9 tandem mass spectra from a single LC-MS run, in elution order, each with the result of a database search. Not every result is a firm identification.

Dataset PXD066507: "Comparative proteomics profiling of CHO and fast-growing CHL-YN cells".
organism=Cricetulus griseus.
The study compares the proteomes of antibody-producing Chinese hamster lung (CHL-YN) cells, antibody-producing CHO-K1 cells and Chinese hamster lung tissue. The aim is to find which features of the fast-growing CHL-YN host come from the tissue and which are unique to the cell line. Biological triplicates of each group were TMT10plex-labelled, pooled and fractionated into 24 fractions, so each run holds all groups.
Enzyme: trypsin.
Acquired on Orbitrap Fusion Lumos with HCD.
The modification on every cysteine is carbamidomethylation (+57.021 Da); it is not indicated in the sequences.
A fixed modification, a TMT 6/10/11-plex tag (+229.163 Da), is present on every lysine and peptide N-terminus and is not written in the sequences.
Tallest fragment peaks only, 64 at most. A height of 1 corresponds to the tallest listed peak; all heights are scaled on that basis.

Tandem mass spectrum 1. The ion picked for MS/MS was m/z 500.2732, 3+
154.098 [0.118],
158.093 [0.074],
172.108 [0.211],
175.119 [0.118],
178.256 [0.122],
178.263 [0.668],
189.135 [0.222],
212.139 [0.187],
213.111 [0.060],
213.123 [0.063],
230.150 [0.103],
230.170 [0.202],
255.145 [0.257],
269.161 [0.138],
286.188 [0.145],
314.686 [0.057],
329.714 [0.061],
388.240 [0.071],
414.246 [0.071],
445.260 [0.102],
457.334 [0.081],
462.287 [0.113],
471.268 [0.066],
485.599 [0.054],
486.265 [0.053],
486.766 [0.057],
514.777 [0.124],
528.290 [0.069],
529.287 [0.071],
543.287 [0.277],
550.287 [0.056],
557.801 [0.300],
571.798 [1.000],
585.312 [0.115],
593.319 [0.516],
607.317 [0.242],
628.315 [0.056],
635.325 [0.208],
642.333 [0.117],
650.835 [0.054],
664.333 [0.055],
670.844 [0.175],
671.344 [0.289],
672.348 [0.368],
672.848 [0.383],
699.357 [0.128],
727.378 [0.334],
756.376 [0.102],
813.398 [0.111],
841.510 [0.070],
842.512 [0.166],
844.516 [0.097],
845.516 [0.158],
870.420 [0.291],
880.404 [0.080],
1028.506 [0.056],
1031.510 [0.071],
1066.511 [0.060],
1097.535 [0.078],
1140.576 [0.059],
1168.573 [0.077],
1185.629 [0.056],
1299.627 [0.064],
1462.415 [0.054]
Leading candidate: unknown

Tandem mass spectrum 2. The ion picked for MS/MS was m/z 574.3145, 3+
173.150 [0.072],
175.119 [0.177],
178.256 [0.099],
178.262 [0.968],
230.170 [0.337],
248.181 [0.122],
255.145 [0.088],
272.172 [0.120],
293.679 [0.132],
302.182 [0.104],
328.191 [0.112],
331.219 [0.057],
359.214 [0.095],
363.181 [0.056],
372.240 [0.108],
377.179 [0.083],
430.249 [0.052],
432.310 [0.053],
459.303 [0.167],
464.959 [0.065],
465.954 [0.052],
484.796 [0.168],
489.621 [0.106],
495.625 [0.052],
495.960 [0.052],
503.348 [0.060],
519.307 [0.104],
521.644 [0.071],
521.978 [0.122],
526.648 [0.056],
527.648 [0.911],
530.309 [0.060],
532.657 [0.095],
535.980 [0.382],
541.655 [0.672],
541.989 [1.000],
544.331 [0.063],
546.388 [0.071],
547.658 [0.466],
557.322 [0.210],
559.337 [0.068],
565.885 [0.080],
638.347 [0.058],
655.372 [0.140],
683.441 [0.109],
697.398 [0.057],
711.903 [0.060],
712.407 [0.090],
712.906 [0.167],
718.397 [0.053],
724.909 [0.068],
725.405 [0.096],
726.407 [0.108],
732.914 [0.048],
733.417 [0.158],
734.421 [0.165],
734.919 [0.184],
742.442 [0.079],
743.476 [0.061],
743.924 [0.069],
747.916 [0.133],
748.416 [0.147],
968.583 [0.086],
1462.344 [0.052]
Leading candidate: no reliable match

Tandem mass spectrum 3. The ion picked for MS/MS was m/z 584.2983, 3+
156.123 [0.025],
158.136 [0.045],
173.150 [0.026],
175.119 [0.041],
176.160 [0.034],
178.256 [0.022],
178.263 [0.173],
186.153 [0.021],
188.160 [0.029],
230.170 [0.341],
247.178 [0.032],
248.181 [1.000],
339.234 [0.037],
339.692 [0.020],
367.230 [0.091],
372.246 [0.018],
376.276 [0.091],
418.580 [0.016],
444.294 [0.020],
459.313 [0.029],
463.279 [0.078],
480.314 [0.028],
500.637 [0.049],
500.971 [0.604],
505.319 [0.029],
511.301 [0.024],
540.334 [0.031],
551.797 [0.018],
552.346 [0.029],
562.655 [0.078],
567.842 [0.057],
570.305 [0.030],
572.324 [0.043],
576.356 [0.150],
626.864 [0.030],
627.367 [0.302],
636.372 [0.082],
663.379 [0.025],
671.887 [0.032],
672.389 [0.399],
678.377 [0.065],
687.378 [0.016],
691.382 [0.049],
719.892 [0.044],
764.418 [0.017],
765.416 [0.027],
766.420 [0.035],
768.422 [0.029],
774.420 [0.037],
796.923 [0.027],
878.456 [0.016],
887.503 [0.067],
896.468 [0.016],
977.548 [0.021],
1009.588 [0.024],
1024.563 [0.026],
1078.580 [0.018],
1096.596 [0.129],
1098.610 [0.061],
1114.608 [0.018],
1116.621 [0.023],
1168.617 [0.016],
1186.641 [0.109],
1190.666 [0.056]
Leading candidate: not identified

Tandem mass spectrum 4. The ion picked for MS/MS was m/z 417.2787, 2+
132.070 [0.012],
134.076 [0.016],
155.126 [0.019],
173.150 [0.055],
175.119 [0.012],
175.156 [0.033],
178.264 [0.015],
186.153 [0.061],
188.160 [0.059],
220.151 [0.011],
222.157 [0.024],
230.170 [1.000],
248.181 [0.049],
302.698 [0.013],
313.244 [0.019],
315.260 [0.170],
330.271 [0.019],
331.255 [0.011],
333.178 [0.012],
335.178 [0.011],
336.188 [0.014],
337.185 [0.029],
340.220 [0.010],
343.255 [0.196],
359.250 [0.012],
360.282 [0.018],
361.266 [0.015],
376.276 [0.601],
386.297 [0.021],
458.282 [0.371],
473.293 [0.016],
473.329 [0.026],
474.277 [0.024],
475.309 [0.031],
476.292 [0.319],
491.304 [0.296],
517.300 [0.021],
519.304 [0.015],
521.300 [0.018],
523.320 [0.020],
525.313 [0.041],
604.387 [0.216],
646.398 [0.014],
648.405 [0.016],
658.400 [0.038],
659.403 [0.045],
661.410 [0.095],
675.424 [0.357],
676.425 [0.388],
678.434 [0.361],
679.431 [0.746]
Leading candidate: no reliable match

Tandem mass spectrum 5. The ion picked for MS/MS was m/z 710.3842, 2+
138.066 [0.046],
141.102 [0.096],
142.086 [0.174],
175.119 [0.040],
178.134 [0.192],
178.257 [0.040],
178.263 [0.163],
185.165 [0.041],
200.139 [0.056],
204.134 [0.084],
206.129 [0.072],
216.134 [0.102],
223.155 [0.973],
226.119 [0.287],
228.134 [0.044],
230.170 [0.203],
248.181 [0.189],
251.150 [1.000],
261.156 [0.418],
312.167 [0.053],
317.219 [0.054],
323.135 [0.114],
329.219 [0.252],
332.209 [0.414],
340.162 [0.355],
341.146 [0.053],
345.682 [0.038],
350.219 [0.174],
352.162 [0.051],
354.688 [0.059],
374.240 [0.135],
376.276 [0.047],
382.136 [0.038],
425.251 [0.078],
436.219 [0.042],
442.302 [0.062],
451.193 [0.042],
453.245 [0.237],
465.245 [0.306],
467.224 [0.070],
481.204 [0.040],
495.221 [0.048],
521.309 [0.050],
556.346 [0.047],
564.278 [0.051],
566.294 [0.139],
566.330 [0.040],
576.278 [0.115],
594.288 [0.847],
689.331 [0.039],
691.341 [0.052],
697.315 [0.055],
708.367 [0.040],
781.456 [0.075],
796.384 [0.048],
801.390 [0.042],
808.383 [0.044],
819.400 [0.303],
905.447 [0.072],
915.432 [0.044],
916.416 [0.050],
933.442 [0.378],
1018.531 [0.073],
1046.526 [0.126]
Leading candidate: unassigned

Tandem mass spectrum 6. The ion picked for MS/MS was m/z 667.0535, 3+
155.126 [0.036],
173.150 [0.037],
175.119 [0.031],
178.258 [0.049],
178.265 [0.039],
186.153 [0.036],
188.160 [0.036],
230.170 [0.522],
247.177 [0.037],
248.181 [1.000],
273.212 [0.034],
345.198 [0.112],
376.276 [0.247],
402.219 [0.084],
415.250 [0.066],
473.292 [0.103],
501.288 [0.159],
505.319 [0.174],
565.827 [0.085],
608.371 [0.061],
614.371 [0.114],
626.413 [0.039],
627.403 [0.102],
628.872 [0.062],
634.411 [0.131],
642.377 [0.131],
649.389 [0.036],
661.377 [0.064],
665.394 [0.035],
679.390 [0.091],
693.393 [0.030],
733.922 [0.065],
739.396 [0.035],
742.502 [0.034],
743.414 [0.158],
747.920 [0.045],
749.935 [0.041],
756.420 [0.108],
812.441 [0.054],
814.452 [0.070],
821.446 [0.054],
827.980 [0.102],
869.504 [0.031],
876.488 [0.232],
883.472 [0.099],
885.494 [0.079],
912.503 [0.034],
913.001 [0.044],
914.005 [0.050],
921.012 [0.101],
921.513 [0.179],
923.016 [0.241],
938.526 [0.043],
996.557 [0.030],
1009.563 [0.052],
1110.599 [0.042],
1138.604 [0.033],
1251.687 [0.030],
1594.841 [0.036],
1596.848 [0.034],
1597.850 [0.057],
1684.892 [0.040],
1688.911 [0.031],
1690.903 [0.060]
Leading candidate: GAQRTPGEGSPRSIK (30%)
Assignments: 230.17 is cleaved tag, 376.28 is y1, 642.38 is b4, 679.39 is y11^2, 661.38 is parent-NH3^3, 628.87 is y10^2, 812.44 is b14^2

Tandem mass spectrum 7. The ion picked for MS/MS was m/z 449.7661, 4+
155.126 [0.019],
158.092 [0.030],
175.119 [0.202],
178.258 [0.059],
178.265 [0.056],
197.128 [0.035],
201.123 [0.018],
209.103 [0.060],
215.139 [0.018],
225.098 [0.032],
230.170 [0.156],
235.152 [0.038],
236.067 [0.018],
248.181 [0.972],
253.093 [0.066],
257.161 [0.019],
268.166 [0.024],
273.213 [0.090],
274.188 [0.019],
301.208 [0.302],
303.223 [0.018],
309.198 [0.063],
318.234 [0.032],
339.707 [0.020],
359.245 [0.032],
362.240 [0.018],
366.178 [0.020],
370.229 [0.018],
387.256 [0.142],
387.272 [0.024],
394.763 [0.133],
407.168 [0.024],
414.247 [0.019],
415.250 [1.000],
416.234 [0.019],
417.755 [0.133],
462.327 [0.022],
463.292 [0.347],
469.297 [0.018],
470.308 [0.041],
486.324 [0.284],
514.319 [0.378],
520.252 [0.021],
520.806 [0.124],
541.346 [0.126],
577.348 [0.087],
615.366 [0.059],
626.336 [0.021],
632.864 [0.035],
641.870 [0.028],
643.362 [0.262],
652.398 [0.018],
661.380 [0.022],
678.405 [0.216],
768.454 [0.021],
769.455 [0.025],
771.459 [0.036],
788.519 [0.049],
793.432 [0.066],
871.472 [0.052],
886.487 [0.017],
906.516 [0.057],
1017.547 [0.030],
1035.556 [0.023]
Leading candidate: no confident match

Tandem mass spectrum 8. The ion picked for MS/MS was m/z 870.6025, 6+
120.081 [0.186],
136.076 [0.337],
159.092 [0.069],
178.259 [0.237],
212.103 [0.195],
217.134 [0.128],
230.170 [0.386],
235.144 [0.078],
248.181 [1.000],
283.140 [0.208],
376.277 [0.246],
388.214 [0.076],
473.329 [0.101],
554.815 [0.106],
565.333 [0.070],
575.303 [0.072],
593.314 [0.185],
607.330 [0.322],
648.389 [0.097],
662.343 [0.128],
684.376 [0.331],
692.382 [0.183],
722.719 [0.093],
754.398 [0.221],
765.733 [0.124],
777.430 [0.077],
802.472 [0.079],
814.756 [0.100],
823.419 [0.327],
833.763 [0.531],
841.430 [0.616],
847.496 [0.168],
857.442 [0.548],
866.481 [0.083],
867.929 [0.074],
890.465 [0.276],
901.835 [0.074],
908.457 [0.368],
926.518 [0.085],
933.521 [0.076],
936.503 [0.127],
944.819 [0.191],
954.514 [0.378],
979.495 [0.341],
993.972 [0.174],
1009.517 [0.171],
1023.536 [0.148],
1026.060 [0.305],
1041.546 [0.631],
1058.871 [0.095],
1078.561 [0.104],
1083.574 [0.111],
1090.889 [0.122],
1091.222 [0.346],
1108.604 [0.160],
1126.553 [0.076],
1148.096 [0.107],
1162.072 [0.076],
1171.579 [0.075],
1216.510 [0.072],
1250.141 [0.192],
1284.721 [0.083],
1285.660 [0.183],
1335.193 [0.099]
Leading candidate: none found

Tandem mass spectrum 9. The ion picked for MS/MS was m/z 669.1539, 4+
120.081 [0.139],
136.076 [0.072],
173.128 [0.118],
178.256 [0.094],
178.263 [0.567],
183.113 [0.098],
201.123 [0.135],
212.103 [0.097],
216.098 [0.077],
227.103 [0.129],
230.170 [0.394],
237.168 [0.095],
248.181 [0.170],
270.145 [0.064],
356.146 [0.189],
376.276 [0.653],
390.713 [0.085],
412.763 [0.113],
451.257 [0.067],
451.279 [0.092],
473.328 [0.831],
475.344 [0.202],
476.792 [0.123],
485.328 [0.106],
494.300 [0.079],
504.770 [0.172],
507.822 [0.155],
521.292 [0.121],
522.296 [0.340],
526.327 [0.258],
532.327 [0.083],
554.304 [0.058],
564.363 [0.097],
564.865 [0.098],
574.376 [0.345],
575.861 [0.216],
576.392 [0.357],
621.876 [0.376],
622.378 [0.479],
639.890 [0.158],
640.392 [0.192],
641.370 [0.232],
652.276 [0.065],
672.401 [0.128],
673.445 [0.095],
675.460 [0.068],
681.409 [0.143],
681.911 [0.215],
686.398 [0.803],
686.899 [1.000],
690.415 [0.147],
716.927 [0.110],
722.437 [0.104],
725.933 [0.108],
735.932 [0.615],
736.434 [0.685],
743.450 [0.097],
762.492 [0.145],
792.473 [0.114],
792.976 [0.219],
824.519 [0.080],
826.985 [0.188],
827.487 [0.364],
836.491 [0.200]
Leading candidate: none found